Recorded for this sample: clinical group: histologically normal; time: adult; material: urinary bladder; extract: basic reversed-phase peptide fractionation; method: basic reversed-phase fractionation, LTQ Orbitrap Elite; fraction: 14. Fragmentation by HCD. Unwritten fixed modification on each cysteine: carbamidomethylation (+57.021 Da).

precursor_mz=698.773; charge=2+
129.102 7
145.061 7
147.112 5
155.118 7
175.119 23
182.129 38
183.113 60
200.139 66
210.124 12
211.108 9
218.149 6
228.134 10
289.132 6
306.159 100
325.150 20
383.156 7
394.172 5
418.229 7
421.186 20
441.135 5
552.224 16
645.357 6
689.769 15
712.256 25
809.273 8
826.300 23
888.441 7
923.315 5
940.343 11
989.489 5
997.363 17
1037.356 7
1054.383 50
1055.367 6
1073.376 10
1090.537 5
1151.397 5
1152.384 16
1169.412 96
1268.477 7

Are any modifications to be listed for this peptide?
Yes. Reportable: deamidation on N3.

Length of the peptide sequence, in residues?
Residue count: 12.

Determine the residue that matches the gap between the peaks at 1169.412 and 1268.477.
The difference is 99.065, which corresponds to valine (V), residue mass 99.068.

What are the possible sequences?
QVN[Deamidated]GGNNCMDMR
Certainty: very strong, 99%

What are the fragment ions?
y1 at 175.119; a2 at 200.139; b2-H2O at 210.124; b2-NH3 at 211.108; b2 at 228.134; y2-NH3 at 289.132; y2 at 306.159; b3-H2O at 325.150; b4-NH3 at 383.156; y3 at 421.186; y4 at 552.224; parent-H2O++ at 689.769; y5 at 712.256; y6-NH3 at 809.273; y6 at 826.300; y7-NH3 at 923.315; y7 at 940.343; y8 at 997.363; y9-NH3 at 1037.356; y9 at 1054.383; b10-H2O at 1073.376; y10-H2O at 1151.397; y10-NH3 at 1152.384; y10 at 1169.412; y11 at 1268.477

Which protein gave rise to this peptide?
Fibrillin-1 (FBN1, P35555), residues 1680 to 1691; number of other genes with the same peptide: 1.

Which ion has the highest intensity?
The signal at m/z 306.159 corresponds to y2, namely the last 2 residues (MR), charge 1+.

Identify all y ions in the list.
y1, y2, y3, y4, y5, y6, y7, y8, y9, y10 and y11.